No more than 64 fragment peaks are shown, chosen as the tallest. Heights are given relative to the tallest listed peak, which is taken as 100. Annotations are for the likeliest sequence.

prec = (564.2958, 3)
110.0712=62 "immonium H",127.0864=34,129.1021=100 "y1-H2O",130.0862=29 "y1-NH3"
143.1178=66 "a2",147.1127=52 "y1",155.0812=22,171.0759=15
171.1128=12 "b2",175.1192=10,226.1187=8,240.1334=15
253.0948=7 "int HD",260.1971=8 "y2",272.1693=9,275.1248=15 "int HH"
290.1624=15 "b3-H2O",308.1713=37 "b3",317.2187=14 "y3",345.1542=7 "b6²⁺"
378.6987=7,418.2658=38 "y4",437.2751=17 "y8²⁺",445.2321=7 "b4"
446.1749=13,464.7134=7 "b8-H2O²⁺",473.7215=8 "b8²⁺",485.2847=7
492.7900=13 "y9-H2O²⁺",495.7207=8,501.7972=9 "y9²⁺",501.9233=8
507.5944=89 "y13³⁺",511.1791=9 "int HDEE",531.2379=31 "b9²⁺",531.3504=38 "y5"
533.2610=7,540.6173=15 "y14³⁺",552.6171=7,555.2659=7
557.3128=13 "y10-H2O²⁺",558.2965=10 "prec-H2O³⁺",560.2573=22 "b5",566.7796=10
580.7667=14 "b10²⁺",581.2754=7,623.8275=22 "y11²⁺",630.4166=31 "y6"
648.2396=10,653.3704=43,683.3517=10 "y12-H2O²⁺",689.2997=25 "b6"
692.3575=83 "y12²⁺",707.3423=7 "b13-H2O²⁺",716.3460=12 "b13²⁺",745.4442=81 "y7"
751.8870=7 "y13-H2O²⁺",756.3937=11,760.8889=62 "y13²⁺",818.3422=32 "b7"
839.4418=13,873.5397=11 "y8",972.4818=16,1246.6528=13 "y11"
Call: AVHHDEEKDVITGLK [secure, 99%]
PTMs: none
Error: -1.8 ppm
Matched intensity: 80%
Cleavages seen: 14 of 14
Protein's organism: Rattus norvegicus
Peptide ends: one end was not made by the enzyme
Order not shown by the fragments: none

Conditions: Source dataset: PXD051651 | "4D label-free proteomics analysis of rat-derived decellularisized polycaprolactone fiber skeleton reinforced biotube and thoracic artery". Sample species: Rattus norvegicus. Sample details: material: decellularized polycaprolactone fiber reinforced biotube. The proteins had been digested by trypsin. Instrument used: Orbitrap Fusion. Fragmentation used: HCD.